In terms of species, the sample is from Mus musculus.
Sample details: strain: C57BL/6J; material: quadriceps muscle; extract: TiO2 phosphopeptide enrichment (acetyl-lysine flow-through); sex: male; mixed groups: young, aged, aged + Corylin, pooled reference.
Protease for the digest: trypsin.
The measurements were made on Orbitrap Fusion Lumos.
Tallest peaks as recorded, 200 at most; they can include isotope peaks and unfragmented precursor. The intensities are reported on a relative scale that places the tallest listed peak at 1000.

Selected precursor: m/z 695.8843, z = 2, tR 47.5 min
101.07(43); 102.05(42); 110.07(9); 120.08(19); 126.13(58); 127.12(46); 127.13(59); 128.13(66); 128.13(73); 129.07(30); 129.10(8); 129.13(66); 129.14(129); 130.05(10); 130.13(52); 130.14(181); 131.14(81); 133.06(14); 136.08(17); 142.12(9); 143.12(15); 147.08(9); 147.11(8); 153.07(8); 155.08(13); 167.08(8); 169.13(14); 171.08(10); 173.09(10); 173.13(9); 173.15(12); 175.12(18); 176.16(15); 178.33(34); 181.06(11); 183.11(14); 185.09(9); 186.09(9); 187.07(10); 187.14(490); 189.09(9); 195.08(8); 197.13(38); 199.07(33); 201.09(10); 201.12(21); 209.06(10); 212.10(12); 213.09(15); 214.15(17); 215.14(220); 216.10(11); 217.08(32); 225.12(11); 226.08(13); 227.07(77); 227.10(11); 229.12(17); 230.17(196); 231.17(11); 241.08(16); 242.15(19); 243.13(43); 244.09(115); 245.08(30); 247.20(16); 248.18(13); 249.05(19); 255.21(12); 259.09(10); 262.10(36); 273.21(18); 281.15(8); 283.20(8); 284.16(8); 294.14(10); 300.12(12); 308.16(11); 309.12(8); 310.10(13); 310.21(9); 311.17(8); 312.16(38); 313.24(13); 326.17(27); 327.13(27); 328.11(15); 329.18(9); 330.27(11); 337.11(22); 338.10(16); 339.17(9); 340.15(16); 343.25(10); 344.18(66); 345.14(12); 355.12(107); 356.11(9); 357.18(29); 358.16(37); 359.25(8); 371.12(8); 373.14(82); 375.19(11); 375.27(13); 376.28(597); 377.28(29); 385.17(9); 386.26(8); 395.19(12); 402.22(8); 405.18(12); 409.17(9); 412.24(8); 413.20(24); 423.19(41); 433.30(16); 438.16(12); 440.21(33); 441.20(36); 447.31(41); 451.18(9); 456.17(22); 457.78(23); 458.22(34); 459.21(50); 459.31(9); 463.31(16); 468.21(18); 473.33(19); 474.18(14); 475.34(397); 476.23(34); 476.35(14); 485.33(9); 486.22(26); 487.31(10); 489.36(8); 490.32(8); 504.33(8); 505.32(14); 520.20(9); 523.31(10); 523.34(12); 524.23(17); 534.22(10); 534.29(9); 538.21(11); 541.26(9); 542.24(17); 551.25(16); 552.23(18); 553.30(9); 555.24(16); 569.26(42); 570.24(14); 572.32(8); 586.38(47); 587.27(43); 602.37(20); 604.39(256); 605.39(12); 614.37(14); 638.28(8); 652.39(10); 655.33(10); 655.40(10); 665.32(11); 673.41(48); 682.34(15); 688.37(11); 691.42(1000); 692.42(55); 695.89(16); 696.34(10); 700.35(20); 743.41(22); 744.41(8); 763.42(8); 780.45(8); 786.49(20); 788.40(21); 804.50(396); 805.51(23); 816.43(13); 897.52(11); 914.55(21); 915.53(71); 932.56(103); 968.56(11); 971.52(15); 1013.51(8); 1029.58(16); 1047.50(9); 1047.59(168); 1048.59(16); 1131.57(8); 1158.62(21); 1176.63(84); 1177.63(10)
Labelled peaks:
immonium Q: 101.07
immonium E: 102.05
reporter: 126.13
reporter: 127.12
reporter: 127.13
reporter: 128.13
reporter: 128.13
reporter: 129.13
reporter: 129.14
reporter: 130.13
reporter: 130.14
reporter: 131.14
internal LS-CO: 173.13
internal LS-H2O: 183.11
a2: 187.14
internal SE-CO: 189.09
b2-H2O: 197.13
internal SE-H2O: 199.07
internal LS: 201.12
internal QL-CO: 214.15
b2: 215.14
internal DQ-CO: 216.10
internal SE: 217.08
internal LE-H2O: 225.12
internal ED-H2O: 227.07
internal EV: 229.12
whole tag: 230.17
whole tag M+1: 231.17
internal QL: 242.15
internal LE: 243.13
internal DQ: 244.09
internal ED: 245.08
internal QLS-H2O: 311.17
b3-H2O: 326.17
internal QLS: 329.18
internal LED-H2O: 340.15
b3: 344.18
internal EDQ-H2O: 355.12
internal DQL: 357.18
internal LED: 358.16
y1-NH3: 359.25
internal EDQ: 373.14
y1: 376.28
y1 M+1: 377.28
b4-H2O: 441.20
y6-H2O^2+: 457.78
internal QLSE: 458.22
b4: 459.21
y2: 475.34
y2 M+1: 476.35
internal LEDQ: 486.22
b5-H2O: 569.26
b5-NH3: 570.24
y3-H2O: 586.38
b5: 587.27
y3: 604.39
y3 M+1: 605.39
y4-H2O: 673.41
b6-H2O: 682.34
y4: 691.42
y4 M+1: 692.42
precursor^2+: 695.89
b6: 700.35
y5-H2O: 786.49
y5: 804.50
y5 M+1: 805.51
y6-H2O: 914.55
y6-NH3: 915.53
y6: 932.56
y7-H2O: 1029.58
y7: 1047.59
y7 M+1: 1048.59
y8-H2O: 1158.62
y8: 1176.63
y8 M+1: 1177.63
Suggested sequence: TLEDQLSEVK[TMT6plex] [99%]
Mods: a TMT 6/10/11-plex tag on K10 | Formula: C57[13C]4H104N13[15N]O22 | Explained intensity: 79% | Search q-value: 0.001 | Protein: Myosin-4 (Myh4, Q5SX39) | Protein positions: 1255-1264 | Observed mass: 1389.754 Da